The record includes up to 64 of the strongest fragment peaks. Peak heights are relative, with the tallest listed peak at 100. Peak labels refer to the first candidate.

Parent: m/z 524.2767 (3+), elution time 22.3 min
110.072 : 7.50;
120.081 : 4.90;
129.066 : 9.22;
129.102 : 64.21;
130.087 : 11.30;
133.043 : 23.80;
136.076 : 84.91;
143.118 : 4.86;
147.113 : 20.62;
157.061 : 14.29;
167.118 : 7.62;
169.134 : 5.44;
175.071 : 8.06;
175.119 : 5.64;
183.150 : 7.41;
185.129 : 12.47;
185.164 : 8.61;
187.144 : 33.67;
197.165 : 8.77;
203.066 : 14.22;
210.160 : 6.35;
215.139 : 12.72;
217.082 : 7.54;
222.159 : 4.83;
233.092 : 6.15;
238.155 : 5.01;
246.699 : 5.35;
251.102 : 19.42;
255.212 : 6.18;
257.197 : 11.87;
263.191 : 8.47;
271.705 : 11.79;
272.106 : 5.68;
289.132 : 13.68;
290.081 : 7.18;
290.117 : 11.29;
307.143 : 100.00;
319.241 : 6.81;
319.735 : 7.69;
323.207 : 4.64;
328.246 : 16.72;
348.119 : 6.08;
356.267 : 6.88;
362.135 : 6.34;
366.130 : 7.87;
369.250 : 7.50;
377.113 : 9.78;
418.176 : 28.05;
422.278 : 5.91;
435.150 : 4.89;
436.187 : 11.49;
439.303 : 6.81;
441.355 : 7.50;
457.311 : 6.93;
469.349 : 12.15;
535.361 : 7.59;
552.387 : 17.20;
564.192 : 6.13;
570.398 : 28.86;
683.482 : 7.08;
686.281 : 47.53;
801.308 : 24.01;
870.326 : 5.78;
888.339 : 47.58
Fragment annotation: 129.102 b(2)++; 130.087 y(1)-NH3+; 133.043 imm(C(cam)); 136.076 imm(Y); 147.113 y(1)+; 175.071 internal SD-CO; 187.144 internal IT-CO; 203.066 internal SD; 215.139 internal IT; 217.082 internal SE; 233.092 internal YS-H2O; 251.102 internal YS; 257.197 b(2)+; 289.132 y(2)-H2O+; 290.081 internal EC(cam); 290.117 y(2)-NH3+; 307.143 y(2)+; 348.119 internal SDY-H2O; 356.267 b(3)+; 366.130 internal SDY; 377.113 internal SEC(cam); 418.176 y(3)-H2O+; 436.187 y(3)+; 441.355 a(4)+; 469.349 b(4)+; 552.387 b(5)-H2O+; 570.398 b(5)+; 683.482 b(6)+; 686.281 y(5)+; 801.308 y(6)+; 870.326 y(7)-H2O+; 888.339 y(7)+
Rank 1: KKVITISDYSEC(cam)K
ID confidence: very strong, 99%
Modifications: carbamidomethylation on C12
Formula: C68H115N17O23S
Calculated mass: 1569.8072 Da
Precursor mass error: +0.7 ppm
Cleavages seen: 10 of 12
From protein: Myeloid cell nuclear differentiation antigen (MNDA, P41218)
Taxon: Homo sapiens
Neutral mass: 1569.808 Da
Order not fixed by the main ion series: Y9-S10

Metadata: The specimen is from Homo sapiens. Digest: trypsin. The technique used to fragment the peptides was HCD.